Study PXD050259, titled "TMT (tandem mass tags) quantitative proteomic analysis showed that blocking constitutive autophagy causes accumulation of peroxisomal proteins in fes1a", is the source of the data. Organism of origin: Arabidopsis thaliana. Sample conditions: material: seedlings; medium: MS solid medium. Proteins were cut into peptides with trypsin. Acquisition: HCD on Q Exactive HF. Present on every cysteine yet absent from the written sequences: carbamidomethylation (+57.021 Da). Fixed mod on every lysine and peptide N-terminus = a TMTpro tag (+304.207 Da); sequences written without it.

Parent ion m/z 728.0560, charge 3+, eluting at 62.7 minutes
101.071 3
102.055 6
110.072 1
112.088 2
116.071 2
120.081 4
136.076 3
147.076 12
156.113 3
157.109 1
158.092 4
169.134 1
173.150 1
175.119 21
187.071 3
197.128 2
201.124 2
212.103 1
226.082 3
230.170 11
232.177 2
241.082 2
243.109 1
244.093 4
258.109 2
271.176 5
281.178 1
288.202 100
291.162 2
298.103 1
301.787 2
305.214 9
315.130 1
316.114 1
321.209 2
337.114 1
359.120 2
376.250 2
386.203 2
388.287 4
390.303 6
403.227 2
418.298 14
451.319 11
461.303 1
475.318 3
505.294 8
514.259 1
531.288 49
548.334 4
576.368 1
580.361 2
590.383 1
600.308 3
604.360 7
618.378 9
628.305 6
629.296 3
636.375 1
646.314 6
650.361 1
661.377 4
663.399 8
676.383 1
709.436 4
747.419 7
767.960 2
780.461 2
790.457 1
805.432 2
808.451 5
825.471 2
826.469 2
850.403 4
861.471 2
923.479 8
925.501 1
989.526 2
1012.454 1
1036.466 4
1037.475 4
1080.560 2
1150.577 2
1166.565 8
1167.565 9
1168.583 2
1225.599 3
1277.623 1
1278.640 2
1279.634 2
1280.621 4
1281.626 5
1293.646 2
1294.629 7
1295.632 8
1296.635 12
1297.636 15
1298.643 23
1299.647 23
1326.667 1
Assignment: AEIENQIKDAEGEQ
Estimated probability: 90%
Also possible: none
Modified residues: only the fixed ones | Monoisotopic mass: 2181.1410 Da | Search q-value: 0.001 | Order not shown by the fragments: A10-E11, G12-E13
Peak annotations:
  147.076 y1
  1080.560 y7
  376.250 b1
  505.294 b2
  618.378 b3
  747.419 b4
  861.471 b5
  989.526 b6
  767.960 b8++
  825.471 b9++
  925.501 b11++
  258.109 y2-H2O
  315.130 y3-H2O
  316.114 y3-NH3
  590.383 a3
  101.071 imm(Q)
  102.055 imm(E)
  305.214 cleaved tag